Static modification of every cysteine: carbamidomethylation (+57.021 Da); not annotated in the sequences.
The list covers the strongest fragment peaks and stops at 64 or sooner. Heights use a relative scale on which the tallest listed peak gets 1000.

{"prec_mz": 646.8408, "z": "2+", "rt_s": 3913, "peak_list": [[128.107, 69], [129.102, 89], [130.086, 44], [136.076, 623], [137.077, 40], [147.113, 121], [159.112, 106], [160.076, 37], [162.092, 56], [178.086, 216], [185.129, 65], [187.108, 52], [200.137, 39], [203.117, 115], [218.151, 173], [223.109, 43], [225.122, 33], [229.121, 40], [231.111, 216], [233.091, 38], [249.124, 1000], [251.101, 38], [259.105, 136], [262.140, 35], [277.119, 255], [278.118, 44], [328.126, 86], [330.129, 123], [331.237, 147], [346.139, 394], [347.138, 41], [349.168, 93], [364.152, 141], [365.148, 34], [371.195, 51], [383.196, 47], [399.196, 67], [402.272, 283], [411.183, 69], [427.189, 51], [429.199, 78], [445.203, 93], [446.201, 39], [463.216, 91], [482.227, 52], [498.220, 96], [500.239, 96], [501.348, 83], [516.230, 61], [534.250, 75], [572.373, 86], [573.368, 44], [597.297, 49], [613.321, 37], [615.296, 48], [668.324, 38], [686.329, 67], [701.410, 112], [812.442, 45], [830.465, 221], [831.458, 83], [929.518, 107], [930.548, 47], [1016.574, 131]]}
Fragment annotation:
147.113,y1 +K
218.151,y2 +A
331.237,y3 +L
402.272,y4 +A
501.348,y5 +V
572.373,y6 +A
701.410,y7 +E
830.465,y8 +E
929.518,y9 +V
1016.574,y10 +S
277.119,b2 +(+42.01)-AY
364.152,b3 +S
463.216,b4 +V
129.102,y1-H2O
130.086,y1-NH3
812.442,y8-H2O
259.105,b2-H2O
346.139,b3-H2O
445.203,b4-H2O
249.124,a2
159.112,int. SV-CO
185.129,int. AL
187.108,int. SV
229.121,int. VE
330.129,int. EEA
371.195,int. EAVA
429.199,int. VEEA
136.076,imm(Y)
Matches:
1) (+42.01)-AYSVEEAVALAK 0.85
Modified residues: acetylation on the N-terminus; Monoisotopic mass: 1291.6660 Da; Precursor error: +0.8 ppm; Matched intensity: 68%; Cleavages seen: 10 of 11; Organism: Streptococcus pneumoniae; Residues whose order the peaks leave open: A1-Y2

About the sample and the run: The sample was taken from Streptococcus pneumoniae TIGR4. Conditions of this sample: strain: TIGR4; material: purified 70S ribosome; genotype: wild type; extract: in-gel trypsin digest, three gel slices. Protease: trypsin. Mass spectrometer: Q Exactive HF.